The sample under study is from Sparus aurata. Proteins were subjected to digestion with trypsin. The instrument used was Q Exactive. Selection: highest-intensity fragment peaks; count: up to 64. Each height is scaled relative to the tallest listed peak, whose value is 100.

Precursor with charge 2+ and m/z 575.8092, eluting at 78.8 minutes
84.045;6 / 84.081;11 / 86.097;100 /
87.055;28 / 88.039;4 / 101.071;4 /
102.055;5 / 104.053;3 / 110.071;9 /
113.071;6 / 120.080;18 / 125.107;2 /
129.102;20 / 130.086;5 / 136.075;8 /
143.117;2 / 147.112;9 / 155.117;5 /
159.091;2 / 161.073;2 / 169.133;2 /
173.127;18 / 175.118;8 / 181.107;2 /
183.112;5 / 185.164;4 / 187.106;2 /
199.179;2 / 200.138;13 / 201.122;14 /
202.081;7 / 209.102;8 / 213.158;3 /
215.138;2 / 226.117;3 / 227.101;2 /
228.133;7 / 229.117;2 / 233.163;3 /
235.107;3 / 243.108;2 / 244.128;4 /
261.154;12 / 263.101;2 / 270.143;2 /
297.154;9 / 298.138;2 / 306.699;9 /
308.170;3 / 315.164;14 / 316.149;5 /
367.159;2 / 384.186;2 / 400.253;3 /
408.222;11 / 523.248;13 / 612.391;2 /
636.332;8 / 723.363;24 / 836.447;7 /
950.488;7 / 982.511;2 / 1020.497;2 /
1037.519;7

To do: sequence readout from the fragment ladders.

A precursor at m/z 575.8092 with charge 2+ means a neutral mass of 1149.604 Da.

The y-ion series, read from the C-terminus, with a start of 19.018 (water plus a proton):
y1 147.112: +128.094 = K
y2 261.154: +114.042 = N
y3 408.222: +147.068 = F
y4 523.248: +115.026 = D
y5 636.332: +113.084 = L/I
y6 723.363: +87.031 = S
y7 836.447: +113.084 = L/I
y8 950.488: +114.041 = N
y9 1037.519: +87.031 = S
Spacing between the final y ion and MH+: 113.09 = L/I

b-ion series, N-terminus onward, starting at 1.007 (a proton):
b2 201.122: +200.115 = maybe L/I + S, or T + V; order not shown
b3 315.164: +114.042 = N

The peptide LSNLSIDFNK is the match, with a theoretical mass of 1149.603 Da. Caveat: nothing in these steps tells L from I.

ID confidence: very strong, 99%
Fragment ions:
84.081 imm. K-NH3
86.097 imm. L/I
87.055 imm. N
88.039 imm. D
120.080 imm. F
129.102 y1-H2O
130.086 y1-NH3
147.112 y1
173.127 a2
183.112 b2-H2O
200.138 int. NL-CO
201.122 b2
202.081 int. SN
228.133 int. NL
229.117 int. ID
235.107 int. DF-CO
244.128 y2-NH3
261.154 y2
263.101 int. DF
297.154 b3-H2O
298.138 b3-NH3
315.164 b3
316.149 int. SID
408.222 y3
523.248 y4
636.332 y5
723.363 y6
836.447 y7
950.488 y8
1020.497 y9-NH3
1037.519 y9